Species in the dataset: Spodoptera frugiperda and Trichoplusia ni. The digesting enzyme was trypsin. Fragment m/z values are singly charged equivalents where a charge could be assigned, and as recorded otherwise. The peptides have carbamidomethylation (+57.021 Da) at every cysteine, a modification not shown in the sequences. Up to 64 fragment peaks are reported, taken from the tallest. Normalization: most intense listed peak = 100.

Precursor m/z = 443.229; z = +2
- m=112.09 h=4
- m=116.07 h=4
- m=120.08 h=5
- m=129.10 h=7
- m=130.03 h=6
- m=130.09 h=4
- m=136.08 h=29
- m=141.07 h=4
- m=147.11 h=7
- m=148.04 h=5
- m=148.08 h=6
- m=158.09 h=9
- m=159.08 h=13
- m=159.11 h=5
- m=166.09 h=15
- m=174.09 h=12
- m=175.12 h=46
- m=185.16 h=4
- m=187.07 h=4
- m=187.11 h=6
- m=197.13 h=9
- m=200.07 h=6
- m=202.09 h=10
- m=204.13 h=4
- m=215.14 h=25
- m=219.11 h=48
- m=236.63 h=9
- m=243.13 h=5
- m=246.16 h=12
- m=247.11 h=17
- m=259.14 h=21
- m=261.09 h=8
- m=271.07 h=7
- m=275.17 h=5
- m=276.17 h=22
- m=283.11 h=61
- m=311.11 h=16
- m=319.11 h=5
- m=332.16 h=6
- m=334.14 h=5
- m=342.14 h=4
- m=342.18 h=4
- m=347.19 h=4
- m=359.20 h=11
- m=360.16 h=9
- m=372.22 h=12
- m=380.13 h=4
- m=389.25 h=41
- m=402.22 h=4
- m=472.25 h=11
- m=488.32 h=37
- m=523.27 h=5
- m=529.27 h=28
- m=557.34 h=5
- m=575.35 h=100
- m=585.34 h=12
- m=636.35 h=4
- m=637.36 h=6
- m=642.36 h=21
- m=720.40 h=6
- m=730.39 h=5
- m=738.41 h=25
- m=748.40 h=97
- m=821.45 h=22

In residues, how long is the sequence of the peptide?
It contains 7 residues.

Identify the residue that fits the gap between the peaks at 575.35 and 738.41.
Spacing 163.06 -> tyrosine (Y), residue mass 163.06.

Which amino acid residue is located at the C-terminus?
Arginine, R.

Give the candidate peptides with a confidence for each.
M(ox)YSVLTR
Probability correct: 99%
Alternatives: none in contention

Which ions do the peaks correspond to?
175.12 -> y1 | 276.17 -> y2 | 389.25 -> y3 | 488.32 -> y4 | 575.35 -> y5 | 738.41 -> y6 | 311.11 -> b2 | 158.09 -> y1-17 | 259.14 -> y2-17 | 372.22 -> y3-17 | 557.34 -> y5-18 | 720.40 -> y6-18 | 247.11 -> b2-64 | 334.14 -> b3-64 | 380.13 -> b3-18 | 283.11 -> a2 | 159.11 -> int(SV-28) | 187.11 -> int(SV) | 197.13 -> int(LT-18) | 215.14 -> int(LT) | 112.09 -> Imm-R-17 | 136.08 -> Imm-Y

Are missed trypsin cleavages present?
It has none.